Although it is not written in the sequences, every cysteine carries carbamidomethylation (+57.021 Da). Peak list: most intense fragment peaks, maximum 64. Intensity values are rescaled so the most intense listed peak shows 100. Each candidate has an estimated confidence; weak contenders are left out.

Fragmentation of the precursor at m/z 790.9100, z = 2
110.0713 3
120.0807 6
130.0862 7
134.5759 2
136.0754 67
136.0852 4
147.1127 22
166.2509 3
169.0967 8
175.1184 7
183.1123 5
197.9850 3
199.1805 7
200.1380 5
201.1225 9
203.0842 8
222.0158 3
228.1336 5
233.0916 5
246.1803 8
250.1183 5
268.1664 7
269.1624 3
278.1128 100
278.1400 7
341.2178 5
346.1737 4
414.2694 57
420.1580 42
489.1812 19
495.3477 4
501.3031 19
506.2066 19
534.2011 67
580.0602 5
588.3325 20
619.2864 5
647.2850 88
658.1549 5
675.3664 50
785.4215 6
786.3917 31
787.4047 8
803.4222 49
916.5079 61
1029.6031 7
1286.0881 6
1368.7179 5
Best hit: CIYNLLQSSSPAVK isolated at M+1, probability 90%
Modified residues: only the fixed ones; Molecular formula: C69H114N18O22S; Theoretical neutral mass: 1578.8076 Da; Explained intensity: 78%; Backbone bonds with an ion: 9 of 13; Stretches of unproven order: C1-N4, P11-A12
Peaks accounted for:
110.0713 3 unassigned
120.0807 6 unassigned
130.0862 7 y1-NH3
134.5759 2 unassigned
136.0754 67 immonium Y
136.0852 4 unassigned
147.1127 22 y1
166.2509 3 unassigned
169.0967 8 int(PA)
175.1184 7 unassigned
183.1123 5 unassigned
197.9850 3 unassigned
199.1805 7 unassigned
200.1380 5 int(NL-CO)
201.1225 9 unassigned
203.0842 8 unassigned
222.0158 3 unassigned
228.1336 5 int(NL)
233.0916 5 unassigned
246.1803 8 y2
250.1183 5 int(YN-CO)
268.1664 7 int(PAV)
269.1624 3 unassigned
278.1128 100 int(YN)
278.1400 7 unassigned
341.2178 5 int(NLL)
346.1737 4 unassigned
414.2694 57 y4
420.1580 42 unassigned
489.1812 19 unassigned
495.3477 4 unassigned
501.3031 19 y5
506.2066 19 unassigned
534.2011 67 b4-NH3
580.0602 5 unassigned
588.3325 20 y6
619.2864 5 unassigned
647.2850 88 b5-NH3
658.1549 5 unassigned
675.3664 50 y7
785.4215 6 y8-H2O
786.3917 31 y8-NH3
787.4047 8 unassigned
803.4222 49 y8
916.5079 61 y9
1029.6031 7 y10
1286.0881 6 unassigned
1368.7179 5 unassigned

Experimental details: The biological source of the sample is Homo sapiens. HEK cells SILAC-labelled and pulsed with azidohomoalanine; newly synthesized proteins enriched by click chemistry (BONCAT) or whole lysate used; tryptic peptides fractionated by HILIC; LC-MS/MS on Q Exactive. Recorded for this sample: material: cultured cells; fraction: HILIC fraction 11. The proteins had been digested by trypsin. Fragmentation technique: HCD.